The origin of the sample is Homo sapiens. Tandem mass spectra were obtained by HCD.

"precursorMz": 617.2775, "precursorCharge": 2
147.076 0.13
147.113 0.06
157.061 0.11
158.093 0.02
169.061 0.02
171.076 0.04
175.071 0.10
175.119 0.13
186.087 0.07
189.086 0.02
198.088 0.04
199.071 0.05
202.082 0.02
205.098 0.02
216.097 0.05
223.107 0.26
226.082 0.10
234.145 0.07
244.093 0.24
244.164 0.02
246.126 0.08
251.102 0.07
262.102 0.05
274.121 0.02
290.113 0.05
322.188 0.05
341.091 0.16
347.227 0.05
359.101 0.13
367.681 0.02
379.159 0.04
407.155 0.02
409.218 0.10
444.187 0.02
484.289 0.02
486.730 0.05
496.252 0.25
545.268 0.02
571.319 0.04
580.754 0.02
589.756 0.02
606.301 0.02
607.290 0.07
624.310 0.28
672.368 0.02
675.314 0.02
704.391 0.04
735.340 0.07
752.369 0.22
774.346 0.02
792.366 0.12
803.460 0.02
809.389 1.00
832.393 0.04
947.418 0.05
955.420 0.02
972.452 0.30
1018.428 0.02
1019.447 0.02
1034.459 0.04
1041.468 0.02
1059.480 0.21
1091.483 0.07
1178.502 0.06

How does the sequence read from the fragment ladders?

A precursor at m/z 617.2775 with charge 2+ means a neutral mass of 1232.540 Da.

Reading the y ions from the C-terminus, with water plus a proton (19.018) as the start:
y1 175.119: +156.101 = R
y2 322.188: +147.069 = F
y3 409.218: +87.030 = S
y4 496.252: +87.034 = S
y5 624.310: +128.058 = Q
y6 752.369: +128.059 = Q
y7 809.389: +57.020 = G
y8 972.452: +163.063 = Y
y9 1059.480: +87.028 = S
Interval from the last y ion to the full peptide (MH+): 174.07 = perhaps S + S

b ladder, starting at 1.007 for a proton, read from the N-terminus:
b2 175.071: +174.064 = perhaps S + S
b3 262.102: +87.031 = S

Partial sequence: {174.064}SYGQQSSFR.

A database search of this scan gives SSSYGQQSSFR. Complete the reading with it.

SS accounts for the 174.064 gap (calc. 174.064).
Total: 1232.542 Da calculated, 1232.540 Da from the precursor.

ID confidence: 0.99
Interpreted peaks: 147.08 -> a2; 157.06 -> b2-H2O; 158.09 -> y1-NH3; 175.07 -> b2; 175.12 -> y1; 186.09 -> internal GQ; 198.09 -> internal QS-H2O; 216.10 -> internal QS; 223.11 -> internal SY-CO; 244.09 -> b3-H2O; 251.10 -> internal SY; 262.10 -> b3; 322.19 -> y2; 367.68 -> y6-H2O++; 407.16 -> b4-H2O; 409.22 -> y3; 486.73 -> y8++; 496.25 -> y4; 606.30 -> y5-H2O; 624.31 -> y5; 735.34 -> y6-NH3; 752.37 -> y6; 792.37 -> y7-NH3; 809.39 -> y7; 955.42 -> y8-NH3; 972.45 -> y8; 1041.47 -> y9-H2O; 1059.48 -> y9